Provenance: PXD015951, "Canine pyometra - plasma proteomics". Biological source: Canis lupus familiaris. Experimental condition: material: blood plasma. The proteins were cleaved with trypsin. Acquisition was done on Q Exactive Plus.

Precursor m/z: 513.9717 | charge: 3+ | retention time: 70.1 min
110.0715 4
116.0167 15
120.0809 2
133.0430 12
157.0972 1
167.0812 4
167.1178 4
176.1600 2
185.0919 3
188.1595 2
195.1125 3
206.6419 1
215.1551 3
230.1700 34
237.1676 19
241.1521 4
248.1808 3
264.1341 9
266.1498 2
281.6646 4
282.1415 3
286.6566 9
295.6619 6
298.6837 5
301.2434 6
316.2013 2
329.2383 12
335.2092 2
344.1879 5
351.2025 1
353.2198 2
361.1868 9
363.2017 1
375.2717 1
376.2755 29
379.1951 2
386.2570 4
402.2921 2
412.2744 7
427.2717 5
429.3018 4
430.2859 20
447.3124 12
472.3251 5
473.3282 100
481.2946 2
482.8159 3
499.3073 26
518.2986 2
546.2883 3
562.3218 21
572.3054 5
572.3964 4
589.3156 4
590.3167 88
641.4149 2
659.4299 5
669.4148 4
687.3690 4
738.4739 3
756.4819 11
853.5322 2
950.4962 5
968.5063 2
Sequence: [TMT6plex]-VTC[Carbamidomethyl]PPPSVPK[TMT6plex] (very high, 99%)
Modifications: a TMT 6/10/11-plex tag on the N-terminus, carbamidomethylation on C3 and a TMT 6/10/11-plex tag on K10
Elemental formula: C64[13C]8H120N14[15N]2O18S
Calculated monoisotopic mass: 1538.8896 Da
Precursor mass error: +2.4 ppm
Protein: Beta-2-glycoprotein 1 (APOH, P33703)
Residues: 140-149
Protein's organism: Canis lupus
Precursor neutral mass: 1538.893 Da
Order not shown by the fragments: none
Ion assignments: 376.2755 = y1+, 473.3282 = y2+, 237.1676 = y2++, 572.3964 = y3+, 659.4299 = y4+, 756.4819 = y5+, 853.5322 = y6+, 427.2717 = y6++, 329.2383 = b1+, 430.2859 = b2+, 590.3167 = b3+, 687.3690 = b4+, 968.5063 = b7+, 641.4149 = y4-H2O+, 738.4739 = y5-H2O+, 412.2744 = b2-H2O+, 572.3054 = b3-H2O+, 950.4962 = b7-H2O+, 301.2434 = a1+, 402.2921 = a2+, 562.3218 = a3+, 157.0972 = int. PS-CO, 167.0812 = int. PS-H2O, 167.1178 = int. PP-CO, 185.0919 = int. PS, 195.1125 = int. PP, 379.1951 = int. PPPS, 133.0430 = imm(C(cam)), 230.1700 = intact tag